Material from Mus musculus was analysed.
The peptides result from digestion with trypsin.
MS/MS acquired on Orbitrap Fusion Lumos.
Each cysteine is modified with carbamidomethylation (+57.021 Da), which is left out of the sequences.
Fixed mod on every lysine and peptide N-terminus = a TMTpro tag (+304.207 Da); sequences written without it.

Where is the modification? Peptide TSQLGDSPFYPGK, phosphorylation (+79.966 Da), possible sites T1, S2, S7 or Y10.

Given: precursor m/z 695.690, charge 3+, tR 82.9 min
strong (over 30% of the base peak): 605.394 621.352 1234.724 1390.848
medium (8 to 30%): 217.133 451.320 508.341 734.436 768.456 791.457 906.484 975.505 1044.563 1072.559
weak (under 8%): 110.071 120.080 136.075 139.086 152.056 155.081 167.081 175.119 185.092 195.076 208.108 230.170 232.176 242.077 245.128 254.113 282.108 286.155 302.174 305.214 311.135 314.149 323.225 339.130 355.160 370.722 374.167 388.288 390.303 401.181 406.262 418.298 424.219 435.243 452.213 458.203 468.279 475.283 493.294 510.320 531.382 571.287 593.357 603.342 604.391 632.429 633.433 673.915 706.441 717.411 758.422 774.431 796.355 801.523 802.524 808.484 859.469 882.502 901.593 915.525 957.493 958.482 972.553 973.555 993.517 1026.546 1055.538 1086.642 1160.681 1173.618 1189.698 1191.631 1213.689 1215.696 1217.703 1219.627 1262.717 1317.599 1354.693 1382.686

The modification is on S7: TSQLGDS(+79.97)PFYPGK. Fits S7, not Y10: y4 at 768.456, y5 at 915.525 and b9 at 1317.599. With the modification on S7 there is a fit to b3 at 621.352, b4 at 734.436 and b5 at 791.457; with it on S2 there is not. The ion evidence from b3 at 621.352, b4 at 734.436 and b5 at 791.457 matches a modified S7 and not a modification on T1.

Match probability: 99%
Fragment ions:
- Imm-F, 120.08
- Imm-Y, 136.08
- int PG, 155.08
- int PF-CO, 217.13
- int PF, 245.13
- tag ion, 305.21
- b1, 406.26
- y1, 451.32
- b2-H2O, 475.28
- b2, 493.29
- y2, 508.34
- a3, 593.36
- b3-H2O, 603.34
- y3, 605.39
- b3, 621.35
- a4, 706.44
- b4-NH3, 717.41
- b4, 734.44
- y4, 768.46
- b5-NH3, 774.43
- b5, 791.46
- b6, 906.48
- y5, 915.53
- b7-H3PO4, 975.51
- b8-H3PO4, 1072.56
- b9-H3PO4, 1219.63
- b9, 1317.60
- b10-H3PO4, 1382.69